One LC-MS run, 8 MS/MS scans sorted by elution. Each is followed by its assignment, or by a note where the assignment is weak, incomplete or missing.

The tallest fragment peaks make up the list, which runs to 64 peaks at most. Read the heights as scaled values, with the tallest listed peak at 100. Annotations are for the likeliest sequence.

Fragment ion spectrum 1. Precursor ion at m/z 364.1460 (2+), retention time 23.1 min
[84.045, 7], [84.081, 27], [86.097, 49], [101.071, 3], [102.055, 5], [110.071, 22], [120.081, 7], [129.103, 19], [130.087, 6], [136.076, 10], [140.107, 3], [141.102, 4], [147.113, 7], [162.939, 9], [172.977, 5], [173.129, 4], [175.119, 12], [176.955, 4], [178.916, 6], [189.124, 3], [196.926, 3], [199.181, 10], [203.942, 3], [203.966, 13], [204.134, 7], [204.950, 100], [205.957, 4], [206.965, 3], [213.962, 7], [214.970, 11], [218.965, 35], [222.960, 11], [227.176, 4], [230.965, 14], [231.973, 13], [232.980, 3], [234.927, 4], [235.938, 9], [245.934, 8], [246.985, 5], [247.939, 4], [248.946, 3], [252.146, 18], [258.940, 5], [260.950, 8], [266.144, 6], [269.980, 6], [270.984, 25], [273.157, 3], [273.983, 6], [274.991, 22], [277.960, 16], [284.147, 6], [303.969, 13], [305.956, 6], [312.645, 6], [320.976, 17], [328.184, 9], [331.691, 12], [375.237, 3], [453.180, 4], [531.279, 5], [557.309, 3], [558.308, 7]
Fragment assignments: no ion series assigned
Candidates, best first: unknown
Observed mass: 726.277 Da

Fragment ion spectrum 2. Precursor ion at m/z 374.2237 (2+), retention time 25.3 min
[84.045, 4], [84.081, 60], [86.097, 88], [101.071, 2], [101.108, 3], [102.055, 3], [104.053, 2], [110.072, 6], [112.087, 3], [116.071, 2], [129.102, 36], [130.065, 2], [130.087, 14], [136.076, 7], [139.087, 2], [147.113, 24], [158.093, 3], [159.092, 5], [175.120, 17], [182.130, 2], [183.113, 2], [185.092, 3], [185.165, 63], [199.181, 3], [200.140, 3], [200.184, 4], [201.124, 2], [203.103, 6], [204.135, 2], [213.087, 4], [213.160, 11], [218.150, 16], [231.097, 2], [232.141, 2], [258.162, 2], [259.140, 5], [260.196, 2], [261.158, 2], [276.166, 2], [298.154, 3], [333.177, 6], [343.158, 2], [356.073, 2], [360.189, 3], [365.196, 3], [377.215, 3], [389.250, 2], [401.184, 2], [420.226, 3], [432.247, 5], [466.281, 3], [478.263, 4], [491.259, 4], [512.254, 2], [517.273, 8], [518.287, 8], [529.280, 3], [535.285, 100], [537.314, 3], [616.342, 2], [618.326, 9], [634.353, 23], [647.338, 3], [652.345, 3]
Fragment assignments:
175.120	y1 +R
276.166	y2 +T
377.215	y3 +T
478.263	y4 +T
535.285	y5 +G
634.353	y6 +V
213.160	b2 +LV
158.093	y1-NH3
259.140	y2-NH3
360.189	y3-NH3
517.273	y5-H2O
616.342	y6-H2O
185.165	a2
185.092	int(TT-H2O)
203.103	int(TT)
86.097	imm(L/I)
112.087	imm(R-NH3)
Candidates, best first:
1. LVGTTTR: 0.98
Observed mass: 746.433 Da

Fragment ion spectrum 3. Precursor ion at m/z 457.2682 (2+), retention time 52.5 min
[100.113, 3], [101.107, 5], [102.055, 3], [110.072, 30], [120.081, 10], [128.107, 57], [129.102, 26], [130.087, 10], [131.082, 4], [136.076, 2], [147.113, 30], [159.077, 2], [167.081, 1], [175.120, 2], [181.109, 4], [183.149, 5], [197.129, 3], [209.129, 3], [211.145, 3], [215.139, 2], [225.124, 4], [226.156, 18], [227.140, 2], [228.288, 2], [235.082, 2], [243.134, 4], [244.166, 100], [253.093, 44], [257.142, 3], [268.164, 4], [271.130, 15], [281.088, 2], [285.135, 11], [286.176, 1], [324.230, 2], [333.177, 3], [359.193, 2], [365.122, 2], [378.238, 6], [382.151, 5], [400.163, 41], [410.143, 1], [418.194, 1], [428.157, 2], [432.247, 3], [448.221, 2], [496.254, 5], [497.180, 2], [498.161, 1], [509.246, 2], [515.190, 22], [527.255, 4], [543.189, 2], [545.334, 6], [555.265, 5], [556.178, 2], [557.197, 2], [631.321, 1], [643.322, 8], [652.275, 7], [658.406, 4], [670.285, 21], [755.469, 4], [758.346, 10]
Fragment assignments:
147.113	y1 +K
333.177	y3 +GE
432.247	y4 +V
545.334	y5 +L
755.469	y7 +PL
378.238	y7 2+
159.077	b2 +AS
129.102	y1-H2O
130.087	y1-NH3
131.082	a2
101.107	imm(K)
102.055	imm(E)
Candidates, best first:
1. ASPLLVGEK: 0.75
2. none of these: 0.25
Observed mass: 912.522 Da

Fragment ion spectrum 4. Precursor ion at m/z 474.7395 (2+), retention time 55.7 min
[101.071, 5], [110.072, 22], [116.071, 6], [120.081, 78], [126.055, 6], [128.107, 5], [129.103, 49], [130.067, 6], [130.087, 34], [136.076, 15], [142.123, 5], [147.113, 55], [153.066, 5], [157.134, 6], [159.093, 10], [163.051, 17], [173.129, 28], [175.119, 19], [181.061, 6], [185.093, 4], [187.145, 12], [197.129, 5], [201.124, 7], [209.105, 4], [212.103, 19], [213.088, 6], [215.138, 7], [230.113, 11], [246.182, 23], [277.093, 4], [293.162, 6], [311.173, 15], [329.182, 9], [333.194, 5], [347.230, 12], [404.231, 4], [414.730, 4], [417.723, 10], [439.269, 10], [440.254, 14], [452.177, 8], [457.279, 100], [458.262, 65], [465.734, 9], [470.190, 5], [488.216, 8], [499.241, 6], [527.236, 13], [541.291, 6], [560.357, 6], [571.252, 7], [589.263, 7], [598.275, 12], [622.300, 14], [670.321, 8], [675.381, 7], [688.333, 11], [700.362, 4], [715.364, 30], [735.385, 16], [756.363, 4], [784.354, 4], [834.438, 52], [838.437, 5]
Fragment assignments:
147.113	y1 +K
457.279	y4 +PVN
589.263	b6
688.333	b7 +V
129.103	y1-H2O
130.087	y1-NH3
439.269	y4-H2O
440.254	y4-NH3
715.364	y6-H2O
571.252	b6-H2O
670.321	b7-H2O
784.354	b8-H2O
465.734	precursor-H2O 2+
311.173	int(PVN)
120.081	imm(F)
Candidates, best first:
1. TGGEFPVNK: 0.35
2. none of these: 0.65
Observed mass: 947.464 Da

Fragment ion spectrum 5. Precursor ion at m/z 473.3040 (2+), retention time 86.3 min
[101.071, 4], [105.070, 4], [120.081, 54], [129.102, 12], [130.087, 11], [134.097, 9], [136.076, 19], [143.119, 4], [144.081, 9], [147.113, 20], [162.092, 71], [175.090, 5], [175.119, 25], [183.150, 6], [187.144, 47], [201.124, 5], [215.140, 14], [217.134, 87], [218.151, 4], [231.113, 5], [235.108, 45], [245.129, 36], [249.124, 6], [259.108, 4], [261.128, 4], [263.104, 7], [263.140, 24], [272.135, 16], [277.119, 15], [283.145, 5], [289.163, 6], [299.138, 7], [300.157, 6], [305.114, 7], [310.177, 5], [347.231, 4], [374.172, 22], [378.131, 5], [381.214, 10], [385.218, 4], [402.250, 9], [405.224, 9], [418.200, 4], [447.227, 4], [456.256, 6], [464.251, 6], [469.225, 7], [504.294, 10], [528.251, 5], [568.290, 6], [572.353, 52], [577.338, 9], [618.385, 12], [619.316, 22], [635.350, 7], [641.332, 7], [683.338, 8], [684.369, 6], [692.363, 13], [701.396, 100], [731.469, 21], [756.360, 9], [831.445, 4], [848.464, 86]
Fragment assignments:
147.113	y1 +K
347.231	y3 +SL
618.385	y6 +GLT
731.469	y7 +L
215.140	b2 +TL
129.102	y1-H2O
130.087	y1-NH3
187.144	a2
Candidates, best first:
1. TLLGLTSLK: 0.70
2. none of these: 0.30
Observed mass: 944.593 Da

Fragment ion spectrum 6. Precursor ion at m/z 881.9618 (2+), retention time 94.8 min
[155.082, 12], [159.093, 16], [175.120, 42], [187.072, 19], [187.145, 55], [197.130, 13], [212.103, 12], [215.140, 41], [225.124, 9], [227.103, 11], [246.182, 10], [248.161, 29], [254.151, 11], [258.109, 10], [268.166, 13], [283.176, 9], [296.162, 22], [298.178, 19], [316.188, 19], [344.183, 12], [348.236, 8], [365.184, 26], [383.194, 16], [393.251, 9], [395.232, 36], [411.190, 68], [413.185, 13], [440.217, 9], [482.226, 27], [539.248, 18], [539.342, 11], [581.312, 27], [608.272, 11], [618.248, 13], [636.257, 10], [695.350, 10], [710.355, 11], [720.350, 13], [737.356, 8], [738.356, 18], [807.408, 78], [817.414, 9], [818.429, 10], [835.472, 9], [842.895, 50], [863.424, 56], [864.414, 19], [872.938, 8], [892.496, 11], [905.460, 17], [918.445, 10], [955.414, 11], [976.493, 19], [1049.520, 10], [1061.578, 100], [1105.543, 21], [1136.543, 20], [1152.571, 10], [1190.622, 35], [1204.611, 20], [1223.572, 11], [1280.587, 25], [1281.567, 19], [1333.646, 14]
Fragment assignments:
246.182	y2 +VK
818.429	y7
905.460	y8 +S
976.493	y9 +A
1105.543	y10 +E
1204.611	y11 +V
1333.646	y12 +E
215.140	b2 +TI
316.188	b3 +T
197.130	b2-H2O
298.178	b3-H2O
187.145	a2
872.938	precursor-NH3 2+
344.183	int(TLE)
Candidates, best first:
1. TITLEVEASDTIENVK with an M+1 precursor: 0.90
Observed mass: 1761.909 Da (M+1 peak)

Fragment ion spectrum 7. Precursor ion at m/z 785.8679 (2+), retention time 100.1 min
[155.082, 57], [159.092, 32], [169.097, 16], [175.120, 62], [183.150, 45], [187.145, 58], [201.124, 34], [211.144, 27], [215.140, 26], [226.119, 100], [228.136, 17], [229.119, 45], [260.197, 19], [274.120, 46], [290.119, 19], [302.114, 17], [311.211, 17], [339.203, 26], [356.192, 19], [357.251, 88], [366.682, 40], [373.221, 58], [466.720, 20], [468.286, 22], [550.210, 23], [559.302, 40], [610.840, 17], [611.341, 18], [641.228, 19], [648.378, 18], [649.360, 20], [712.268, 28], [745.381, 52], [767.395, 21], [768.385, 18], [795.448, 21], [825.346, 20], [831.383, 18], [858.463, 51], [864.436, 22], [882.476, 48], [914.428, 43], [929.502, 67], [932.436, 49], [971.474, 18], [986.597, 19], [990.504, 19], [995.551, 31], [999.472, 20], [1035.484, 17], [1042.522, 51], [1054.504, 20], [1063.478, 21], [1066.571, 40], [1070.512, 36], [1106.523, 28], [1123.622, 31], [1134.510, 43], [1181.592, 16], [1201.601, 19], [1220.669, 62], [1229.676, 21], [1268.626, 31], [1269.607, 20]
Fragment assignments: no ion series assigned
Candidates, best first: none found
Observed mass: 1569.721 Da

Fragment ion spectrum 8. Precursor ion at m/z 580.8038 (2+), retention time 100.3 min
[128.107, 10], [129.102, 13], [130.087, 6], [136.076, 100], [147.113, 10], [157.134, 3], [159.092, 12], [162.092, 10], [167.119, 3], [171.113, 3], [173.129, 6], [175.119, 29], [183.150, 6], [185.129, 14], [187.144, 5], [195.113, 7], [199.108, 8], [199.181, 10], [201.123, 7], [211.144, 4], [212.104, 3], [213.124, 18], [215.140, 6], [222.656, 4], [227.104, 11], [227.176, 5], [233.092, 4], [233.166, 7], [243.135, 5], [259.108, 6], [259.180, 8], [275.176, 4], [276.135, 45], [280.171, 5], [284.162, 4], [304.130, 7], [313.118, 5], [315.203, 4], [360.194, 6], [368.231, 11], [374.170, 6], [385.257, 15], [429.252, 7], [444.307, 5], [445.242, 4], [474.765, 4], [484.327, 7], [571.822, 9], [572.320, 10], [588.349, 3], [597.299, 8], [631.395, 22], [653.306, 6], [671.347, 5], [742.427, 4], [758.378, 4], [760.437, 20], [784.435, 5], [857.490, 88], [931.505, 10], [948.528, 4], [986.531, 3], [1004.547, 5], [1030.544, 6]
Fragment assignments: no ion series assigned
Candidates, best first: no reliable match
Observed mass: 1159.593 Da

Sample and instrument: The sample was prepared from Bombyx mori. Experimental condition: material: whole animal; time: pupa, day 3 post-pupation; stage: pupa. Digestion was done with trypsin. Tandem mass spectra were obtained on Orbitrap Exploris 480 by means of HCD fragmentation.